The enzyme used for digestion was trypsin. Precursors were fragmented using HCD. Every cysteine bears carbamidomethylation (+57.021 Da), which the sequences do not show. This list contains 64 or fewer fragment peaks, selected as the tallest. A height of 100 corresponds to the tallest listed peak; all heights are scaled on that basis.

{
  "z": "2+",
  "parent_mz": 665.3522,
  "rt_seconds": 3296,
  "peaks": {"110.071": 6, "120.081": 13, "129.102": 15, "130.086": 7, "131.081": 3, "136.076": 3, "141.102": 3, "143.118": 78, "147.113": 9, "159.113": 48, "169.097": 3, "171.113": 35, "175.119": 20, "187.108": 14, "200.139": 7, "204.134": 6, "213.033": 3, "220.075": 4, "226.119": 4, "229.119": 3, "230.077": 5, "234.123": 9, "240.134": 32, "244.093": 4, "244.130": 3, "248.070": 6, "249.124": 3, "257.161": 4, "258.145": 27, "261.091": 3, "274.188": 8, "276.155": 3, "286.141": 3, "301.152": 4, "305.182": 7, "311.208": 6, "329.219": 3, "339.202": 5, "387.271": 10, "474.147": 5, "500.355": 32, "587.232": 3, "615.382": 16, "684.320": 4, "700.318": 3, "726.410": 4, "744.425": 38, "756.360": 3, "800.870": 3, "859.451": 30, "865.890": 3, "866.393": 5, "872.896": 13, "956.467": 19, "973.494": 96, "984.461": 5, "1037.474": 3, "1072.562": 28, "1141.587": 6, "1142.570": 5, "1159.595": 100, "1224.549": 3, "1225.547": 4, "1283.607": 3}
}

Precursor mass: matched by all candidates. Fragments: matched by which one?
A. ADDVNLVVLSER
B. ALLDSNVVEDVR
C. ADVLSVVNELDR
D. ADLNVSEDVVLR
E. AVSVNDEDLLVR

E
The counts of b and y ions that match are 1 for A, 2 for B, 2 for C, 2 for D and 12 for E.

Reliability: 99%
Peak identities:
143.118: a2
159.113: VS-CO internal
169.097: VS-H2O internal
171.113: b2
175.119: y1
187.108: VS internal
229.119: DL internal
230.077: ND internal
240.134: b3-H2O
257.161: y2-NH3
258.145: b3
274.188: y2
301.152: SVN internal
339.202: b4-H2O
387.271: y3
474.147: NDED internal
500.355: y4
615.382: y5
726.410: y6-H2O
744.425: y6
859.451: y7
956.467: y8-NH3
973.494: y8
1072.562: y9
1141.587: y10-H2O
1142.570: y10-NH3
1159.595: y10